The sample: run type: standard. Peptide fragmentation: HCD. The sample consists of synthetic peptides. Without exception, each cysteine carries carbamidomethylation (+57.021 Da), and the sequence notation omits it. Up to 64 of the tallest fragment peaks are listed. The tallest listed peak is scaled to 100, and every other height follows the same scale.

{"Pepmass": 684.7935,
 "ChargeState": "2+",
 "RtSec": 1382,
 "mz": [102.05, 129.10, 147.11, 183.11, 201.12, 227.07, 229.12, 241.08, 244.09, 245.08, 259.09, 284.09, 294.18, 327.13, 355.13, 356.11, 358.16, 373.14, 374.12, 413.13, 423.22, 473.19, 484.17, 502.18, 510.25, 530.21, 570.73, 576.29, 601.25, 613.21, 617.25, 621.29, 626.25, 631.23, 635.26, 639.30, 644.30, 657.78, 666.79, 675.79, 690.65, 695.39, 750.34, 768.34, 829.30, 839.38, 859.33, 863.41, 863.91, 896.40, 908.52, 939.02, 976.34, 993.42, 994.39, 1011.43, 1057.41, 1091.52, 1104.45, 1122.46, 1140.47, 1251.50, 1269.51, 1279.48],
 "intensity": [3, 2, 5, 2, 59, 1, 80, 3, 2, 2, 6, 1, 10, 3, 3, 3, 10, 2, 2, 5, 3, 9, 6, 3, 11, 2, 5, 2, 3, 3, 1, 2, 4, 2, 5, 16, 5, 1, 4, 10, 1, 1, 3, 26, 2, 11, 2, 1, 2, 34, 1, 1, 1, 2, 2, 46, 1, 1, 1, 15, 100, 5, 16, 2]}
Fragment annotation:
y1	147.11
y2	294.18
y3	423.22
y4	510.25
y5	639.30
y6	768.34
y7	839.38
y8	896.40
y9	1011.43
y10	1140.47
y10²⁺	570.73
y11	1269.51
y11²⁺	635.26
b2	229.12
b3	358.16
b4	473.19
b5	530.21
b6	601.25
b8	859.33
y1-H2O	129.10
y5-H2O	621.29
y6-H2O	750.34
y9-H2O	993.42
y9-NH3	994.39
y10-H2O	1122.46
y11-H2O	1251.50
y11-H2O²⁺	626.25
a2	201.12
precursor-H2O²⁺	675.79
int(ED-H2O)	227.07
int(EE-H2O)	241.08
int(DGA)	244.09
int(ED)	245.08
int(EE)	259.09
int(EDGA)	373.14
int(EED)	374.12
E immonium	102.05
Proposed peptide: VEEDGAEESEFK
Reliability: very strong, 99%
Elemental formula: C57H85N13O26
Mass error: -0.3 ppm
Backbone bonds with an ion: 11 of 11
Neutral mass: 1367.572 Da
Residues whose order the peaks leave open: none